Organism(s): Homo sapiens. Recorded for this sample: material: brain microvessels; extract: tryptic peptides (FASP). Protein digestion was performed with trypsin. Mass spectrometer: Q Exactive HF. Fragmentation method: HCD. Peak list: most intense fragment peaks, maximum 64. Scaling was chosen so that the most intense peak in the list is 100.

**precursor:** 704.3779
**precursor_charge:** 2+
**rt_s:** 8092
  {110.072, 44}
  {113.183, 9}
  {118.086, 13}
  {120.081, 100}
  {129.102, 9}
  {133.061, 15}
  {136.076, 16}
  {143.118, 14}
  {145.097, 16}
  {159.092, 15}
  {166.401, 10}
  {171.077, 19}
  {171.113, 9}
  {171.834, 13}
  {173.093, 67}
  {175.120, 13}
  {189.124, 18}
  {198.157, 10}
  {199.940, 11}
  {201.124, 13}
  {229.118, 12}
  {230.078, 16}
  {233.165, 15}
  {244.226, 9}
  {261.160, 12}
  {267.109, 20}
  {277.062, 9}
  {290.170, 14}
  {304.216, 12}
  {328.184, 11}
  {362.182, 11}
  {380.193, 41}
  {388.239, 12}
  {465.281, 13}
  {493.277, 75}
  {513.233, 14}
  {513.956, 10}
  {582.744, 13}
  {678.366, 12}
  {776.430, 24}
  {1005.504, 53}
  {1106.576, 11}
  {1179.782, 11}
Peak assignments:
y1+ +V: 118.09
y2+ +A: 189.12
y3+ +T: 290.17
b2+ +HE: 267.11
b3+ +L: 380.19
b4+ +L: 493.28
b7+ +PSV: 776.43
b9+ +ND: 1005.50
y2-H2O+: 171.11
b3-H2O+: 362.18
a4+: 465.28
internal-PSVND: 513.23
immonium H: 110.07
Likeliest peptide: HELLPSVNDITAV
Probability correct: 99%
Formula: C62H102N16O21
Calculated mass: 1406.7405 Da
Precursor error: +0.5 ppm
Share of listed intensity explained: 40%
Bond coverage: 8 of 12
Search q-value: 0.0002
Protein: Serum paraoxonase/arylesterase 2 (PON2, Q15165)
Observed mass: 1406.741 Da
Order not shown by the fragments: H1-E2, P5-V7, N8-D9